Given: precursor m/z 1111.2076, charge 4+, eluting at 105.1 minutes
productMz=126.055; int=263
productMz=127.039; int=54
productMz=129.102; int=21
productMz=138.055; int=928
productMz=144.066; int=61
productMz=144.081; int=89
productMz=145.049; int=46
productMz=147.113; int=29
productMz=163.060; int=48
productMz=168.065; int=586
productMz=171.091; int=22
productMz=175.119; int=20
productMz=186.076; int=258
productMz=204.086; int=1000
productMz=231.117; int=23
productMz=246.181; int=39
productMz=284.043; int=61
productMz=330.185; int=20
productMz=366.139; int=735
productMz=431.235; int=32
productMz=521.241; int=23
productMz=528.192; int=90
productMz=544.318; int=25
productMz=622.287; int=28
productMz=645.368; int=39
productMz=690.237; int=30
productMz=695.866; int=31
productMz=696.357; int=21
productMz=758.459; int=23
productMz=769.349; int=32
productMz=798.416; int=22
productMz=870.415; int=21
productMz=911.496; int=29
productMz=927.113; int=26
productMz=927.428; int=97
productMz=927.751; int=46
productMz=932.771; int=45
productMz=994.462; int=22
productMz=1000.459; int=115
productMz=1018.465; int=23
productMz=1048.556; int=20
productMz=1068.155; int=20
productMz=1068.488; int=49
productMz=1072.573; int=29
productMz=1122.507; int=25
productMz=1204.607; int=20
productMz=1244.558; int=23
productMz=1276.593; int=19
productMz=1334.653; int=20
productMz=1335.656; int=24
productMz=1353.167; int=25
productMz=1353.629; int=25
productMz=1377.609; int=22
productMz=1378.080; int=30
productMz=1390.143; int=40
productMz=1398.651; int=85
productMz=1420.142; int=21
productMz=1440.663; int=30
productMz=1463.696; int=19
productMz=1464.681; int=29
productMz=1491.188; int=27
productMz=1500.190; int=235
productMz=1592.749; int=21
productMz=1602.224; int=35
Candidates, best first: none found

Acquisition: The sample was taken from Mus musculus. Sample conditions: genotype: wild type; material: skeletal muscle; extract: integral membrane fraction (carbonate-extracted); time: adult. The peptides result from digestion with trypsin.